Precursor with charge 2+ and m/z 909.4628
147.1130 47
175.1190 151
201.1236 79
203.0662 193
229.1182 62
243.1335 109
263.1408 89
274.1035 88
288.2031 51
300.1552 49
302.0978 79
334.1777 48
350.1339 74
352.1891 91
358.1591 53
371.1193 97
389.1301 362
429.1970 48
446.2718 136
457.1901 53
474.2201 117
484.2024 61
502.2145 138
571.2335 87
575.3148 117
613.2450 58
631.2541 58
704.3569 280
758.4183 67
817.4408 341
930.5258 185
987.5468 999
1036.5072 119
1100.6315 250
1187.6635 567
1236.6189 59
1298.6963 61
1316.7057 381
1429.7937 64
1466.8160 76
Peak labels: y9 (987.5468), y11 (1187.6635), y12 (1316.7057), b4 (389.1301), y7 (817.4408), y6 (704.3569), y10 (1100.6315), b2 (203.0662), y8 (930.5258), y1 (175.1190), b5 (502.2145), y4 (446.2718), y5 (575.3148), a5 (474.2201), int. LE (243.1335), b4-H2O (371.1193), b3 (274.1035), int. SL (201.1236), int. DAD (302.0978), y13 (1429.7937), int. DL (229.1182), b5-H2O (484.2024), y12-H2O (1298.6963), b6 (631.2541), b6-H2O (613.2450), int. DLE (358.1591), y2 (288.2031), int. ADL (300.1552), int. ADLE (429.1970)
Match: SDADLESLGLIEESALR
How sure: firm
Mods: none
Matched intensity: 87%
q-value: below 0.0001
Protein match: histidine kinase (hsfB, Q1D1F8)
Taxon: Myxococcus xanthus
Residues whose order the peaks leave open: S1-D2, S14-A15

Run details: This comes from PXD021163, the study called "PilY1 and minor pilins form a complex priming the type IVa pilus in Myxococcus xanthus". The sample originates from Myxococcus xanthus DK 1622. Experimental condition: strain: DK1622 derivative. Cleaved with trypsin. Run on Q Exactive.